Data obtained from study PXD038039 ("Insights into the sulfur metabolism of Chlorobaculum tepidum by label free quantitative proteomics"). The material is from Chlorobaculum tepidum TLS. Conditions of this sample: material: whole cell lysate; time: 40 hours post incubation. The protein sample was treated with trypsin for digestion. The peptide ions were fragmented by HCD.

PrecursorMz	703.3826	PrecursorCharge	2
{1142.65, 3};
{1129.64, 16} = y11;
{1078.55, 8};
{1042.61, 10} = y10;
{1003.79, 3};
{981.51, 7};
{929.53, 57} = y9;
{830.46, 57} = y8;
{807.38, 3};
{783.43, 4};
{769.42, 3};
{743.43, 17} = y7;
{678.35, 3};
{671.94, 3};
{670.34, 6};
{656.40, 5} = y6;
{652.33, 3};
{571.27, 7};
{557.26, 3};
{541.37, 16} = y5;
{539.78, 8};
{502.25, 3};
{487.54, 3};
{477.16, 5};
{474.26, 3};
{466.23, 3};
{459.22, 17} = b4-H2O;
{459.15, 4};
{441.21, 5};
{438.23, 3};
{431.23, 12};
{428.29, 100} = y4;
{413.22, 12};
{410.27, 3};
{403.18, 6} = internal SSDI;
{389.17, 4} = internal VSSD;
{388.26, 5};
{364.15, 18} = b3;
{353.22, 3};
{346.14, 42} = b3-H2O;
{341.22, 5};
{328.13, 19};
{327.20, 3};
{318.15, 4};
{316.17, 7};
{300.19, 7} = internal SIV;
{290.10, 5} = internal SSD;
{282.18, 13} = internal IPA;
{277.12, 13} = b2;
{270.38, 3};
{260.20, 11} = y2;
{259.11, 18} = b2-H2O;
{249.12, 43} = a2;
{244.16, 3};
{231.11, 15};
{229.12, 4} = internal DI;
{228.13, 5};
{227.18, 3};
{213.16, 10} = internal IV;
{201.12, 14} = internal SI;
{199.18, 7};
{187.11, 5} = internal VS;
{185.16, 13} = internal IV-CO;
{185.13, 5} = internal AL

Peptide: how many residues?
13 amino acid residues.

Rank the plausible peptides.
{"EFSIVSSDIPALK": "high"}

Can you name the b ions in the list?
b2 and b3.

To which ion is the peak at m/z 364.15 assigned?
The peak at m/z 364.15 belongs to b3, i.e. the first 3 residues (EFS), charge 1+.

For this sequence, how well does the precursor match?
Theoretical m/z 703.3823; mass error +0.4 ppm.